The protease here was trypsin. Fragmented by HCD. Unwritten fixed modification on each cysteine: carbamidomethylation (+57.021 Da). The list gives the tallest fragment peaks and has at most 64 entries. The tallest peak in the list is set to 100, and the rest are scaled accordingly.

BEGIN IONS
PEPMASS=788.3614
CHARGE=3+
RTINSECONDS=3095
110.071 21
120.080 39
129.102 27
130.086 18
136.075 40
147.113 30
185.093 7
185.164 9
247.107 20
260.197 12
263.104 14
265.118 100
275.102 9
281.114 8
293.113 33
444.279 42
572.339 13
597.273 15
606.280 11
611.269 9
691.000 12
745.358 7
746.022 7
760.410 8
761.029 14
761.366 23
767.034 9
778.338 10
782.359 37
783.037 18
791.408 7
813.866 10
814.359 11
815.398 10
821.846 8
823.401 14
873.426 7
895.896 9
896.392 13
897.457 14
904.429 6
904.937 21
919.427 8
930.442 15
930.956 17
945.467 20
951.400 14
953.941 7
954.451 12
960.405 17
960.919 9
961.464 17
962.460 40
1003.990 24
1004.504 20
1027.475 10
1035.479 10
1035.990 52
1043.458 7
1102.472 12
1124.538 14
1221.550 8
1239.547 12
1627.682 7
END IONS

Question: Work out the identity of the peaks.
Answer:
110.071	immonium H
120.080	immonium F
129.102	y1-18
130.086	y1-17
136.075	immonium Y
147.113	y1
185.093	internal PS
260.197	y2
263.104	internal FD
265.118	a2
275.102	b2-18
293.113	b2
444.279	y4
572.339	y5
611.269	b9-18(2+)
767.034	parent-64(3+)
778.338	b12-18(2+)
782.359	parent-18(3+)
791.408	y14-64(2+)
813.866	b13-18(2+)
814.359	b13-17(2+)
823.401	y14(2+)
896.392	b14(2+)
904.937	y15(2+)
951.400	b15-18(2+)
953.941	y16-17(2+)
954.451	y16-17(2+)+i
960.405	b15(2+)
961.464	y9
962.460	y16(2+)
1003.990	y17-64(2+)
1027.475	y17-17(2+)
1035.990	y17(2+)
1043.458	b17-18(2+)
1102.472	b8
1124.538	y10
1221.550	b9-18
1239.547	b9
1627.682	b13-17

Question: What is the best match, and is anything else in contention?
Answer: EYFDYVREHYGNAM(ox)QPSIK
Assignment confidence: 99%

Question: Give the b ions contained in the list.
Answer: b2, b8, b9, b14 and b15.

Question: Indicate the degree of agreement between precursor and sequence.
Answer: The m/z should be 788.3636 in theory, so the error is -2.7 ppm.

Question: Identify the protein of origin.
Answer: Phytanoyl-CoA hydroxylase-interacting protein-like (Phyhipl, Q8BGT8, Mus musculus), residues 192 to 210.

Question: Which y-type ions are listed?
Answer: y1, y2, y4, y5, y9, y10, y14, y15, y16 and y17.